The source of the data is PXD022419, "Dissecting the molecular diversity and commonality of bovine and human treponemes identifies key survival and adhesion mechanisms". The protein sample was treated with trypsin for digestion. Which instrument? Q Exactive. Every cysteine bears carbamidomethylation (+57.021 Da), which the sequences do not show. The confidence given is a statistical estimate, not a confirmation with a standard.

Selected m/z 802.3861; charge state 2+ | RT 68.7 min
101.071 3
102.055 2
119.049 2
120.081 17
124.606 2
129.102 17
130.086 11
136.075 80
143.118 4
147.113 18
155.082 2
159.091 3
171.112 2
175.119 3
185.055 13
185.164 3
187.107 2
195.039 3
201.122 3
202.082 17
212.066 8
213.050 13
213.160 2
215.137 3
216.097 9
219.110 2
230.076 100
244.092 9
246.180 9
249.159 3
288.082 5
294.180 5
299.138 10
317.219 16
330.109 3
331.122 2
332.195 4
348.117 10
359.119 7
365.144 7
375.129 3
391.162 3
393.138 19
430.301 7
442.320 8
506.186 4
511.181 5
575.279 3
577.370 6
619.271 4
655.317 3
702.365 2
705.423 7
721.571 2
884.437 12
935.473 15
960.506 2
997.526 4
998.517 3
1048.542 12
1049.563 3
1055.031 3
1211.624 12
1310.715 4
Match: DNYYLDDGAFLAVK
P(correct): 99%
Calculated monoisotopic mass: 1602.7566 Da | Precursor mass error: +0.7 ppm | Cleavages seen: 9 of 13 | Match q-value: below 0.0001 | From protein: Phosphomannomutase/phosphoglucomutase (HMPREF9195_00748, A0AA87TFE5) | Residues: 394-407 | Precursor neutral mass: 1602.758 Da | Stretches of unproven order: D1-N2, Y4-L5, G8-A9
Peaks accounted for: b2 230.076; Y immonium 136.075; b3 393.138; y1 147.113; F immonium 120.081; y1-H2O 129.102; a2 202.082; y3 317.219; y9 935.473; b2-NH3 213.050; y11 1211.624; y1-NH3 130.086; y2 246.180; internal-DGA 244.092; b2-H2O 212.066; y4 430.301; internal-DDGA 359.119; a3 365.144; y7 705.423; y5 577.370; internal-DDG 288.082; internal-AV-CO 143.118; internal-AFL 332.195; internal-DGAF 391.162; b3-H2O 375.129; internal-AV 171.112; internal-AF 219.110